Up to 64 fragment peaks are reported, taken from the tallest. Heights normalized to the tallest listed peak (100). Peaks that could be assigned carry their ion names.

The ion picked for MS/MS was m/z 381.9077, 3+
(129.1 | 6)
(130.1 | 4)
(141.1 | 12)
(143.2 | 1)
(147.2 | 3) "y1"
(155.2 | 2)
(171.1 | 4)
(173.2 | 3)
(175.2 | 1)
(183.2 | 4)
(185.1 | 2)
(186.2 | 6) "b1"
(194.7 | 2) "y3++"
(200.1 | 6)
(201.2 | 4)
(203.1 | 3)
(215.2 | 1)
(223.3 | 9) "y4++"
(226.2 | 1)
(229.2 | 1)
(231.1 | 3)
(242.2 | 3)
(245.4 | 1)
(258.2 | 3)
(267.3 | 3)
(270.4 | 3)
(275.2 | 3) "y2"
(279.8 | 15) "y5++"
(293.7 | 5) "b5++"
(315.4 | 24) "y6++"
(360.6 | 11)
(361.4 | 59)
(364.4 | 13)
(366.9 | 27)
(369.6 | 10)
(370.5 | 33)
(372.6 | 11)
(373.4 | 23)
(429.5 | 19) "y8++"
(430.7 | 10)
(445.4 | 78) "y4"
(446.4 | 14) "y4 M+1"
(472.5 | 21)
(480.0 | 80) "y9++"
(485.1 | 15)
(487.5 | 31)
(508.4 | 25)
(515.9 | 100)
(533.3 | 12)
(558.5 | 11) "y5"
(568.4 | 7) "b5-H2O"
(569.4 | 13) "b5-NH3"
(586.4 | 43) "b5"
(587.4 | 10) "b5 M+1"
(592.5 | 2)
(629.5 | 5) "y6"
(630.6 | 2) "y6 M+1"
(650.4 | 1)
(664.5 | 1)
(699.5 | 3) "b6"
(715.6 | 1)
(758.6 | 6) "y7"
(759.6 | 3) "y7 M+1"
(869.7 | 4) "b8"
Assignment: [+57.0215]-KTVEALGLKK, 0.75; or none of these, 0.25
Neutral mass: 1142.701 Da

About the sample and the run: The sample was obtained from Staphylococcus aureus subsp. aureus str. Newman. Conditions of this sample: strain: Newman; material: cells; medium: chemically defined medium without methionine; treatment: methionine addition after methionine deprivation; dose: 10 mM methionine. enzyme=trypsin. Fragment masses are of low resolution, good to about 0.5 m/z.